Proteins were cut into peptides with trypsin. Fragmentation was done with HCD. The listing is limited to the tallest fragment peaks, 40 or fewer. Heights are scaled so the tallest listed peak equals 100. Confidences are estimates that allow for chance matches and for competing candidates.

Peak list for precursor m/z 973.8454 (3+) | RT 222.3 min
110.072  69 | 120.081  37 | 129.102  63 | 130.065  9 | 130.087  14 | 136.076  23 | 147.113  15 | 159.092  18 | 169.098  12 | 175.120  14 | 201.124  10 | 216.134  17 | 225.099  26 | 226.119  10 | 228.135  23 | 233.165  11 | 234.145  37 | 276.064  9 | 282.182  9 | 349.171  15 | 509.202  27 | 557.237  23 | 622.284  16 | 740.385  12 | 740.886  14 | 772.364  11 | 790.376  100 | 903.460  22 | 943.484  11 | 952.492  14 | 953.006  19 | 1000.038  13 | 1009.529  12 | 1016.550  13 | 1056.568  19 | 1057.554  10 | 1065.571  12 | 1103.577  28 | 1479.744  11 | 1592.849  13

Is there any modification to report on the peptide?
Yes, it is modified: carbamidomethylation on C22.

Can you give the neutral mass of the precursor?
Subtract 1.00728 from the m/z and multiply the result by 3: 2918.514 Da.

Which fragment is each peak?
147.113 → y1 +K
234.145 → y2 +S
349.171 → y3 +D
509.202 → y4 +C[Carbamidomethyl]
622.284 → y5 +L
790.376 → y7 +PA
903.460 → y8 +L
1016.550 → y9 +L
1103.577 → y10 +S
216.134 → b2 +SK
1056.568 → b9
740.385 → b12++ +YFL
1592.849 → b13 +L
952.492 → b16++ +SHS
1065.571 → b18++ +LL
129.102 → y1-H2O
130.087 → y1-NH3
772.364 → y7-H2O
943.484 → b16-H2O++
1000.038 → b17-H2O++
169.098 → int. PA
201.124 → int. LS
225.099 → int. SH
276.064 → int. C[Carbamidomethyl]D
282.182 → int. LPA
557.237 → int. PALC[Carbamidomethyl]D
110.072 → Imm-H
120.081 → Imm-F
136.076 → Imm-Y
159.092 → Imm-W
740.886 → b12++ isotope

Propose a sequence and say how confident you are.
SKNVGWRLDYFLLSHSLLPALC[Carbamidomethyl]DSK [very high]

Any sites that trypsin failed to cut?
2, located after K2 and R7.

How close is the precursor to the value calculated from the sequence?
We calculate m/z 973.8444, so the error is +1.1 ppm.

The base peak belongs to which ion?
For m/z 790.376, the assignment is y7: the last 7 residues (PALCDSK), charge 1+.